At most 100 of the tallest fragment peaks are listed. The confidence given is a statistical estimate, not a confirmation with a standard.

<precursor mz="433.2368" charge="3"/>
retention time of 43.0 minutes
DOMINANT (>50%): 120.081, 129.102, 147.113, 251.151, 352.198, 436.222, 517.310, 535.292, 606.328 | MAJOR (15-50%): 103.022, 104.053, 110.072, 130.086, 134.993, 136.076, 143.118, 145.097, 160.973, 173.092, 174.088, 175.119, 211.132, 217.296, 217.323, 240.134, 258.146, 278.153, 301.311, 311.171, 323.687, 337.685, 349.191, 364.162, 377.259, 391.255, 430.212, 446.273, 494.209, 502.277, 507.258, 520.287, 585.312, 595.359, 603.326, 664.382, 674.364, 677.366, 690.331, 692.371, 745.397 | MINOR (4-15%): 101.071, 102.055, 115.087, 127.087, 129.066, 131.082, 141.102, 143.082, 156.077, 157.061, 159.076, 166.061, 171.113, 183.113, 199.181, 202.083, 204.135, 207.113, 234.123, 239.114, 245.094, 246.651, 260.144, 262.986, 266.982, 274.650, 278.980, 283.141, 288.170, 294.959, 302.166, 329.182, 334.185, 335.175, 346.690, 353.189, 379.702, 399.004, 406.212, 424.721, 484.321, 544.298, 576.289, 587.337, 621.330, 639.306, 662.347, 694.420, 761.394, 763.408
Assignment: LHTPATAAVSAMK
Conf.: 0.99
Modifications: none
Elemental formula: C56H96N16O17S
Theoretical neutral mass: 1296.6860 Da
Matched intensity: 52%
Bonds covered: 10 of 12
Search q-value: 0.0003
From protein: Beta-adducin (Add2, Q9QYB8)
Taxon: Mus musculus
Observed mass: 1296.689 Da
Assignments: 147.11 = y(1) | 278.15 = y(2) | 349.19 = y(3) | 436.22 = y(4) | 535.29 = y(5) | 606.33 = y(6) | 677.37 = y(7) | 251.15 = b(2) | 352.20 = b(3) | 520.29 = b(5) | 621.33 = b(6) | 311.17 = b(6)²⁺ | 692.37 = b(7) | 346.69 = b(7)²⁺ | 763.41 = b(8) | 129.10 = y(1)-H2O | 130.09 = y(1)-NH3 | 260.14 = y(2)-H2O | 334.19 = b(3)-H2O | 502.28 = b(5)-H2O | 603.33 = b(6)-H2O | 302.17 = b(6)-H2O²⁺ | 674.36 = b(7)-H2O | 337.69 = b(7)-H2O²⁺ | 745.40 = b(8)-H2O | 115.09 = internal-AA-CO | 131.08 = internal-SA-CO | 143.08 = internal-AA | 143.12 = internal-AV-CO | 145.10 = internal-AT-CO | 159.08 = internal-SA | 171.11 = internal-AV | 173.09 = internal-AT | 239.11 = internal-HT | 240.13 = internal-AVS-H2O | 258.15 = internal-AVS | 329.18 = internal-AAVS | 104.05 = immonium M | 110.07 = immonium H

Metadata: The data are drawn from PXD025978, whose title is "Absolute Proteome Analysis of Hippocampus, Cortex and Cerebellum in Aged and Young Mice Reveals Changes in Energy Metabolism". Organism: Mus musculus. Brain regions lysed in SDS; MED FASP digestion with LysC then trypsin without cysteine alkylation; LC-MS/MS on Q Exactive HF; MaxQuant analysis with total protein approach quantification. The sample: strain: C57BL/10J; extract: SDS lysate, MED FASP LysC and trypsin digest. The proteins were cleaved with trypsin. Fragment spectra were generated by HCD and measured on Q Exactive HF.